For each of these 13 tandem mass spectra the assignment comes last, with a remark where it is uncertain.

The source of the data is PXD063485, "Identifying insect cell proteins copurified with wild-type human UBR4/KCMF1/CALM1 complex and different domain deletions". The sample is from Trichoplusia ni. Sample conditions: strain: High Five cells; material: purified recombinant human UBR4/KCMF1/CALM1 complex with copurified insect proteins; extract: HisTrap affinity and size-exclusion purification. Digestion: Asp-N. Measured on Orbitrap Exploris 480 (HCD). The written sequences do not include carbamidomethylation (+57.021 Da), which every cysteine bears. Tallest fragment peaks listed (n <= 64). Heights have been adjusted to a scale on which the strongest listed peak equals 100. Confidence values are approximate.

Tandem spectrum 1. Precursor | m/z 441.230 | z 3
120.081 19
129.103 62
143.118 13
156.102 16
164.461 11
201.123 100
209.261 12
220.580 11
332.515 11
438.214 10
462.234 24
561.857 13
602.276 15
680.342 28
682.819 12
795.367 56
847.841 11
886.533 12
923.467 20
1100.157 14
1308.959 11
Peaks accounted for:
680.342  y6
795.367  y7
923.467  y8
462.234  y8 2+
201.123  a2
Interpretation: DIAVKDMSSRLS
Confidence in the match: strong, 90%
Bonds covered: 3 of 11 | Protein match: Conserved oligomeric Golgi complex subunit 6 (LOC113493469, A0A7E5VG51) | Residues: 84-95

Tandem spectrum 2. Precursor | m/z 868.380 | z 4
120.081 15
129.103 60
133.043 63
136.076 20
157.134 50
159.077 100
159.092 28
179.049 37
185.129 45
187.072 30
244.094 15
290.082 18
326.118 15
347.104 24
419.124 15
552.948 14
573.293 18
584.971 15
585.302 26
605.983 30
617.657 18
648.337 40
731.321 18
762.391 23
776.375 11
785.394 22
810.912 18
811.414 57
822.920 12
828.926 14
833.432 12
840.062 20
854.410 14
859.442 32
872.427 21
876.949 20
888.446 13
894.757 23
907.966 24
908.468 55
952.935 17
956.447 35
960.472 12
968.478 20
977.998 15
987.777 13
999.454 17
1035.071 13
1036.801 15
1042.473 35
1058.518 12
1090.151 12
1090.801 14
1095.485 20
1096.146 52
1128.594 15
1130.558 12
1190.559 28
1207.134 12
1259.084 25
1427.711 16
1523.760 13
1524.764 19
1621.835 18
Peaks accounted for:
179.049  y1
326.118  y2
731.321  y5
854.410  y13 2+
1190.559  y19 2+
1259.084  y20 2+
1095.485  y25 3+
187.072  b2
347.104  b3
159.077  a2
419.124  int. CEE
120.081  F immonium
133.043  C(cam) immonium
136.076  Y immonium
159.092  W immonium
Interpretation: DACEEWYHGDCINISEREAKYIKNYFC
Confidence in the match: strong, 90%
Bonds covered: 8 of 26 | Protein match: CXXC-type zinc finger protein 1 (LOC113498880, A0A7E5W2I5) | Residues: 53-79

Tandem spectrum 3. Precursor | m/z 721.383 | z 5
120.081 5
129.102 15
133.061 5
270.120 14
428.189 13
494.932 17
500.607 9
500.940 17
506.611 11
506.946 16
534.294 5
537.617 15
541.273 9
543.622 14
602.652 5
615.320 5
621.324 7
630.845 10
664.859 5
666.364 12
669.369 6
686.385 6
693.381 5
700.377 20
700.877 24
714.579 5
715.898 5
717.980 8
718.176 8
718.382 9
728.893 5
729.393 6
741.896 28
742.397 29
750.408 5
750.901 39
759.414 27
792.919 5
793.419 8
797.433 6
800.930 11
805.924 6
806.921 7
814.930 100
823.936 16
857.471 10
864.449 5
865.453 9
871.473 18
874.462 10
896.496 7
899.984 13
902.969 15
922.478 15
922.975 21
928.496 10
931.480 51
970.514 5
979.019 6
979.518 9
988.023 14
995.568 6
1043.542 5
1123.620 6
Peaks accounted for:
133.061  y1
270.120  y2
428.189  y4
541.273  y5
669.369  y6
797.433  y7
896.496  y8
995.568  y9
1123.620  y10
630.845  y11 2+
666.364  y12 2+
715.898  y13 2+
759.414  y14 2+
506.611  y14 3+
823.936  y15 2+
874.462  y16 2+
902.969  y17 2+
931.480  y18 2+
621.324  y18 3+
988.023  y19 2+
865.453  y25 3+
664.859  b12 2+
700.377  b13 2+
750.901  b14 2+
500.940  b14 3+
814.930  b15 2+
543.622  b15 3+
871.473  b16 2+
899.984  b17 2+
928.496  b18 2+
979.019  b19 2+
1043.542  b20 2+
750.408  y14-H2O 2+
922.478  y18-H2O 2+
922.975  y18-NH3 2+
979.518  y19-NH3 2+
741.896  b14-H2O 2+
805.924  b15-H2O 2+
970.514  b19-NH3 2+
717.980  parent-NH3 5+
120.081  F immonium
506.946  y14 3+ 13C
700.877  b13 2+ 13C
718.176  parent-NH3 5+ 13C
718.382  parent-NH3 5+ 13C2
742.397  b14-H2O 2+ 13C
Interpretation: DKIDGRAPRTFAATQLGGTESVAHQVVQKISAHN
Confidence in the match: very strong, 99%
Bonds covered: 22 of 33 | Protein match: phosphatidate phosphatase (LOC113496963, A0A7E5VVL8) | Residues: 184-217

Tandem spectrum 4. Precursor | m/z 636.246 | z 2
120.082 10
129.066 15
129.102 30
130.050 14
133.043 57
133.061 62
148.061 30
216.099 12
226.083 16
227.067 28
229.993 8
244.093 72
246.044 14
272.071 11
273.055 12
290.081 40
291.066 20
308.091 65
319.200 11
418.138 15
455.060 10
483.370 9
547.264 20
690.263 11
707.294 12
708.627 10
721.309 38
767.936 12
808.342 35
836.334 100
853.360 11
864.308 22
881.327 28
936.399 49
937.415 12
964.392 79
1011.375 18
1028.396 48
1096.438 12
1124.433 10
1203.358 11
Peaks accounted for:
148.061  y1
308.091  y2
881.327  y6
1028.396  y7
244.093  b2
547.264  b4
707.294  b5
836.334  b6
964.392  b7
1124.433  b8
130.050  y1-H2O
290.081  y2-H2O
418.138  y3-H2O
864.308  y6-NH3
1011.375  y7-NH3
226.083  b2-H2O
227.067  b2-NH3
690.263  b5-NH3
216.099  a2
808.342  a6
936.399  a7
1096.438  a8
120.082  F immonium
133.043  C(cam) immonium
Interpretation: DQFRCEQCE
Confidence in the match: very strong, 99%
Bonds covered: 7 of 8 | Protein match: RE1-silencing transcription factor-like isoform X4 (LOC113493546, A0A7E5VGK3) | Residues: 403-411

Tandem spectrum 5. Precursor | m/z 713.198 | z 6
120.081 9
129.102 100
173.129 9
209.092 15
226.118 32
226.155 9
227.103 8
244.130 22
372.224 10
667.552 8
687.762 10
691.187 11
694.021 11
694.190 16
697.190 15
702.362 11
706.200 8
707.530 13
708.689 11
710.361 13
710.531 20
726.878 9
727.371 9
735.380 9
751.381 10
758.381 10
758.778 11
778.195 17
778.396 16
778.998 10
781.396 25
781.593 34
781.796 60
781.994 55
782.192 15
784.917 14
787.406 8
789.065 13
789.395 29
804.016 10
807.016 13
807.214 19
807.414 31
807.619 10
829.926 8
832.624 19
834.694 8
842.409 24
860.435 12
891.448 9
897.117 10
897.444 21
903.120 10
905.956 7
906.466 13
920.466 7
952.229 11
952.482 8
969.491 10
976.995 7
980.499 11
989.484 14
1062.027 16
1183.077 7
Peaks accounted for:
842.409  y7
989.484  y8
980.499  y17 2+
1062.027  y18 2+
1183.077  y20 2+
789.065  y20 3+
969.491  y25 3+
244.130  b2
372.224  b3
727.371  b6
735.380  b13 2+
784.917  b14 2+
905.956  b16 2+
226.118  b2-H2O
227.103  b2-NH3
726.878  b13-NH3 2+
897.444  b16-NH3 2+
710.361  parent-NH3 6+
120.081  F immonium
710.531  parent-NH3 6+ 13C
789.395  y20 3+ 13C
Interpretation: DKKPEEDTPKSITVQNVNKYGNNSRKSQVFESTRHNV
Confidence in the match: strong, 90%
Bonds covered: 12 of 36 | Protein match: Ankyrin repeat domain-containing protein 17 isoform X1 (LOC113496677, A0A7E5VUF2) | Residues: 1813-1849

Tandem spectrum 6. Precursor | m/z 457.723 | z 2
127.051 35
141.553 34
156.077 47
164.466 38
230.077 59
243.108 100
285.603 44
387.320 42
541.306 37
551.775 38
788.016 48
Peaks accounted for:
156.077  y1
243.108  y2
230.077  b3
Interpretation: DGGMVLVSH
Confidence in the match: strong, 90%
Bonds covered: 3 of 8 | Protein match: ATP-binding cassette sub-family F member 2 (LOC113499837, A0A7E5W7J7) | Residues: 562-570

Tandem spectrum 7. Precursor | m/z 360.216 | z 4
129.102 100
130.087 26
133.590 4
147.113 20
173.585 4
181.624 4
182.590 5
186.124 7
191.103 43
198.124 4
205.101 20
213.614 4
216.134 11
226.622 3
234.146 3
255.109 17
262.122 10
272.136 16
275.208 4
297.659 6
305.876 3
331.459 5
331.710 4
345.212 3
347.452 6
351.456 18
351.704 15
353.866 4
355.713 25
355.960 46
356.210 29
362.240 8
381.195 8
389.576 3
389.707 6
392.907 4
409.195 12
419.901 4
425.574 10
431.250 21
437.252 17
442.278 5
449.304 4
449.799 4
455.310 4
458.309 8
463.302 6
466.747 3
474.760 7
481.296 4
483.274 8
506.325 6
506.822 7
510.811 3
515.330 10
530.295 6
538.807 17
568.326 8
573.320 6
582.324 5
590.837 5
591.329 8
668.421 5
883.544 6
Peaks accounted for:
147.113  y1
275.208  y2
362.240  y3
181.624  y3 2+
458.309  y8 2+
305.876  y8 3+
515.330  y9 2+
389.576  y10 3+
331.459  y11 4+
272.136  b2
409.195  b3
205.101  b3 2+
262.122  b4 2+
389.707  b6 2+
474.760  b8 2+
538.807  b9 2+
582.324  b10 2+
431.250  b11 3+
129.102  y1-H2O
130.087  y1-NH3
345.212  y3-NH3
449.304  y8-H2O 2+
449.799  y8-NH3 2+
506.325  y9-H2O 2+
506.822  y9-NH3 2+
255.109  b2-NH3
530.295  b9-NH3 2+
573.320  b10-H2O 2+
355.713  parent-H2O 4+
355.960  parent-NH3 4+
186.124  int. GK
198.124  int. KS-H2O
216.134  int. KS
455.310  int. RIGK
331.710  y11 4+ 13C
356.210  parent-NH3 4+ 13C
Interpretation: DRHNVRIGKSKK
Confidence in the match: very strong, 99%
Bonds covered: 9 of 11 | Protein match: Eukaryotic translation initiation factor 3 subunit C (LOC113503061, A0A7E5WK01) | Residues: 261-272

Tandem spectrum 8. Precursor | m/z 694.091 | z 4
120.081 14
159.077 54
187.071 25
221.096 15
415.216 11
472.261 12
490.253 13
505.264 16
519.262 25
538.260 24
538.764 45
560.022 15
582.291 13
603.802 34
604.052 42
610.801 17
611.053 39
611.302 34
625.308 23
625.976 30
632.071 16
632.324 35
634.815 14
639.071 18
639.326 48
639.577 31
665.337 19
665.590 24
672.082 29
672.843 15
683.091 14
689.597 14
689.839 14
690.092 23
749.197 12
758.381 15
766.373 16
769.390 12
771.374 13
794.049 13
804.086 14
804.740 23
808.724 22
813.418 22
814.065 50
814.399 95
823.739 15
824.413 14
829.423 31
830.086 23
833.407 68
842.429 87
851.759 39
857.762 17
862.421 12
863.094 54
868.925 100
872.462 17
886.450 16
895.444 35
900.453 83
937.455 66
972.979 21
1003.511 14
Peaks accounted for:
221.096  y2
833.407  y14 2+
868.925  y15 2+
937.455  y16 2+
625.308  y16 3+
972.979  y17 2+
863.094  y23 3+
665.337  y24 4+
187.071  b2
758.381  b7
829.423  b8
415.216  b8 2+
900.453  b9
519.262  b10 2+
771.374  b21 3+
814.065  b22 3+
851.759  b23 3+
895.444  b24 3+
824.413  y14-H2O 2+
159.077  a2
872.462  a9
689.597  parent-H2O 4+
689.839  parent-NH3 4+
665.590  y24 4+ 13C
690.092  parent-NH3 4+ 13C
814.399  b22 3+ 13C
Interpretation: DATSRLNAAHAEMERSSTRLNQIMA
Confidence in the match: strong, 90%
Bonds covered: 11 of 24 | Protein match: Rho-associated protein kinase let-502 (LOC113493196, A0A7E5VF05) | Residues: 622-646

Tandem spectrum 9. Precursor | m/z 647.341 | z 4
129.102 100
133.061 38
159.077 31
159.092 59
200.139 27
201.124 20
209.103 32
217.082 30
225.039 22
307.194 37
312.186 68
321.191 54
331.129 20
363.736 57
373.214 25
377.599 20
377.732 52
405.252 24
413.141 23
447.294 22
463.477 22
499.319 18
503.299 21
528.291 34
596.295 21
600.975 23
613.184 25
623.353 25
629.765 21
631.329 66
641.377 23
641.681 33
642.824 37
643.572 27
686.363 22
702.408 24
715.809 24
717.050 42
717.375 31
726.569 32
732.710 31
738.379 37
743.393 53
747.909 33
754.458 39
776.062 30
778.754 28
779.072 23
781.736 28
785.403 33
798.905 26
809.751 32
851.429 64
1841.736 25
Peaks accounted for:
133.061  y1
686.363  y11 2+
743.393  y12 2+
851.429  y14 2+
528.291  b4
641.377  b5
321.191  b5 2+
754.458  b6
377.732  b6 2+
798.905  y13-H2O 2+
623.353  b5-H2O
312.186  b5-H2O 2+
Interpretation: DRQKILMSENEQLNERLKDLN
Confidence in the match: strong, 90%
Bonds covered: 7 of 20 | Protein match: Nucleoprotein TPR (LOC113495827, A0A7E5VQQ7) | Residues: 1142-1162

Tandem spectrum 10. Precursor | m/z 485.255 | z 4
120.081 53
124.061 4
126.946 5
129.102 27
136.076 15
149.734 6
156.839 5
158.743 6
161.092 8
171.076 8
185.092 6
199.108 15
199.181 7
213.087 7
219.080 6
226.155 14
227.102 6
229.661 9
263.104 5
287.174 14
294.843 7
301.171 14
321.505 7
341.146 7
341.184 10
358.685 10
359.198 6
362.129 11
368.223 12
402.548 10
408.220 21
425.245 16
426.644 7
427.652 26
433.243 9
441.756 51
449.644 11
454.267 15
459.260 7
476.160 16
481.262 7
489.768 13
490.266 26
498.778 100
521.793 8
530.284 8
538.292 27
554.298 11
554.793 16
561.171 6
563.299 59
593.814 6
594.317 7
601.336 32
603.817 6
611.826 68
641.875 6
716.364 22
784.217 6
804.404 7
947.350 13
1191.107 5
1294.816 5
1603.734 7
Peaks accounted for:
530.284  y4
441.756  y7 2+
294.843  y7 3+
498.778  y8 2+
563.299  y9 2+
611.826  y10 2+
408.220  y10 3+
213.087  b2
341.184  b3
454.267  b4
601.336  b5
301.171  b5 2+
716.364  b6
358.685  b6 2+
433.243  y7-NH3 2+
490.266  y8-NH3 2+
554.298  y9-H2O 2+
185.092  a2
199.108  int. PE-CO
226.155  int. PK
227.102  int. PE
263.104  int. FD
341.146  int. PEN
120.081  F immonium
Interpretation: DPKLFDPENPVRAHRF
Confidence in the match: very strong, 99%
Bonds covered: 9 of 15 | Protein match: 28S ribosomal protein S18c, mitochondrial (LOC113494957, A0A7E5VLY6) | Residues: 121-136

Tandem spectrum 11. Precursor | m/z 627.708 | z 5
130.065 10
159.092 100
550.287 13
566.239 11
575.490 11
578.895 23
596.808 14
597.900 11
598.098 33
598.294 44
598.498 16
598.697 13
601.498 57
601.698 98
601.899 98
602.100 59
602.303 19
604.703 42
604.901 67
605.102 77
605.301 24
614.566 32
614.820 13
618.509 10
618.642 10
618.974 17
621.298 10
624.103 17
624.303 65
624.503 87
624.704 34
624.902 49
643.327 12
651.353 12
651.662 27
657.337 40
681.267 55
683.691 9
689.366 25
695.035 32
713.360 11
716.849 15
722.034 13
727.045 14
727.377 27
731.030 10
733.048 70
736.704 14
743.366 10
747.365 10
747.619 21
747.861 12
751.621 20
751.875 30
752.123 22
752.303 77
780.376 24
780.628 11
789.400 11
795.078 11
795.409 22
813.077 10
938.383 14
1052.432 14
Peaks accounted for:
657.337  y16 3+
695.035  y17 3+
733.048  y18 3+
795.078  y19 3+
604.703  y24 5+
566.239  b4
681.267  b5
752.303  b6
938.383  b7
1052.432  b8
624.103  parent-H2O 5+
159.092  W immonium
604.901  y24 5+ 13C
605.102  y24 5+ 13C2
605.301  y24 5+ 13C3
795.409  y19 3+ 13C
Interpretation: DRYMDAWNLVSRTYSSRIQRERSNM
Confidence in the match: strong, 90%
Bonds covered: 7 of 24 | Protein match: Mitochondrial import inner membrane translocase subunit (LOC113493127, A0A7E5VEL7) | Residues: 66-90

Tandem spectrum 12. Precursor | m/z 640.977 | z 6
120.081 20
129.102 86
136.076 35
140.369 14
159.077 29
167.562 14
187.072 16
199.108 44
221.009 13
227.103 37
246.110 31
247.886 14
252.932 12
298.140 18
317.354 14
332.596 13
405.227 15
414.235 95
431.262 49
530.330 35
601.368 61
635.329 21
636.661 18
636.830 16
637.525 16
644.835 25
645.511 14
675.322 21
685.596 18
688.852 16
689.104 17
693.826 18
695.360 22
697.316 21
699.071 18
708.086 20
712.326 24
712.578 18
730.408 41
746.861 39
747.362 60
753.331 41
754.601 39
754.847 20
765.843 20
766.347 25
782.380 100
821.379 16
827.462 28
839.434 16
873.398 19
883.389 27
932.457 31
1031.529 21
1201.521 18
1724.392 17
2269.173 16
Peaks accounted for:
431.262  y4
530.330  y5
601.368  y6
730.408  y7
827.462  y8
414.235  y8 2+
187.072  b2
883.389  b8
753.331  b13 2+
129.102  y1-H2O
405.227  y8-H2O 2+
159.077  a2
298.140  int. EPA
120.081  F immonium
136.076  Y immonium
Interpretation: DAPKNDNQDYKSEPYKSESGFKSTEPAPEAVGQVK
Confidence in the match: weak, 60%

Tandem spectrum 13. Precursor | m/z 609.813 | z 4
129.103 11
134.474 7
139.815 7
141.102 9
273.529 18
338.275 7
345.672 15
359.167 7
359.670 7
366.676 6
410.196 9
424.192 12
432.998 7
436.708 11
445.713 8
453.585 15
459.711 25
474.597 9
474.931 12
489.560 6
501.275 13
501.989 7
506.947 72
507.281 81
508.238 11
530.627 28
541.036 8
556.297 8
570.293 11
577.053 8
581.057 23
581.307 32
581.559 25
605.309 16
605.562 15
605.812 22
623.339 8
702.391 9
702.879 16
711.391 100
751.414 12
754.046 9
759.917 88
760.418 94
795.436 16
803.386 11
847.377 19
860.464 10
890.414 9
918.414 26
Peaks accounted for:
711.391  y15 2+
474.597  y15 3+
759.917  y16 2+
506.947  y16 3+
795.436  y17 2+
530.627  y17 3+
581.057  y23 4+
359.670  b6 2+
847.377  b7
424.192  b7 2+
918.414  b8
459.711  b8 2+
508.238  b9 2+
702.391  y15-H2O 2+
702.879  y15-NH3 2+
890.414  a8
605.309  parent-H2O 4+
605.562  parent-NH3 4+
474.931  y15 3+ 13C
507.281  y16 3+ 13C
581.307  y23 4+ 13C
581.559  y23 4+ 13C2
605.812  parent-NH3 4+ 13C
760.418  y16 2+ 13C
Interpretation: DKRSCAEAPPAIPRRGARGGGDAA
Confidence in the match: weak, 60%